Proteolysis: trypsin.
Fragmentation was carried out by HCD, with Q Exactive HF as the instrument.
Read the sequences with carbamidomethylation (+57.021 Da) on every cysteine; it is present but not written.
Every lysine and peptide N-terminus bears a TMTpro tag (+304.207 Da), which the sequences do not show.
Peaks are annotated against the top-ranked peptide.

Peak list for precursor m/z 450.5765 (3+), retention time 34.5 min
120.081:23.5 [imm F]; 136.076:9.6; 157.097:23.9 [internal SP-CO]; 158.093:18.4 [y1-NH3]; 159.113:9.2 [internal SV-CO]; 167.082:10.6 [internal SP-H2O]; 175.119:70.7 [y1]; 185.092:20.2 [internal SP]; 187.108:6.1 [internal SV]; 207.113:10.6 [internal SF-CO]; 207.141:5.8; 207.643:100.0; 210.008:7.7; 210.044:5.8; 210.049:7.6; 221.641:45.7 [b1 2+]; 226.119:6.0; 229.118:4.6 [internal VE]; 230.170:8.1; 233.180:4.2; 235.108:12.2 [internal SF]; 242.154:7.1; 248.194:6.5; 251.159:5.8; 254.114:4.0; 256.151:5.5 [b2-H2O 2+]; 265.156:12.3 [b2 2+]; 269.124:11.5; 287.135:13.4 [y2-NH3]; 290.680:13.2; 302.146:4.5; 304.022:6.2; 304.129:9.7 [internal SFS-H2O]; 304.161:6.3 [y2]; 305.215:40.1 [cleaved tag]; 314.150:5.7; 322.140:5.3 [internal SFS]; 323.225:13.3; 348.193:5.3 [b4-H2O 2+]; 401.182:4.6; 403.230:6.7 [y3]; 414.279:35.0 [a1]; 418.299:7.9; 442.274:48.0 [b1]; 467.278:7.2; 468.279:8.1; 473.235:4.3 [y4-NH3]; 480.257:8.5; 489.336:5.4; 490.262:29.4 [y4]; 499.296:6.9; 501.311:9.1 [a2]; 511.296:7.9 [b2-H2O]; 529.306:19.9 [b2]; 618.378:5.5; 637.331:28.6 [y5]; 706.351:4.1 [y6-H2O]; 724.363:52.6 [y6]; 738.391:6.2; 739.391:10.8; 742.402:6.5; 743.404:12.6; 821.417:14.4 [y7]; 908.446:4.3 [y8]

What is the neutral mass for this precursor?
M = (m/z − 1.00728) × 3 = 1348.708 Da.

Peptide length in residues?
Residue count: 9.

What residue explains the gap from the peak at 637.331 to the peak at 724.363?
Peak-to-peak difference 87.032; matches serine (S), residue mass 87.032.

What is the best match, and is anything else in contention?
HSPSFSVER, confident

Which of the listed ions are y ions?
y1, y2, y3, y4, y5, y6, y7 and y8.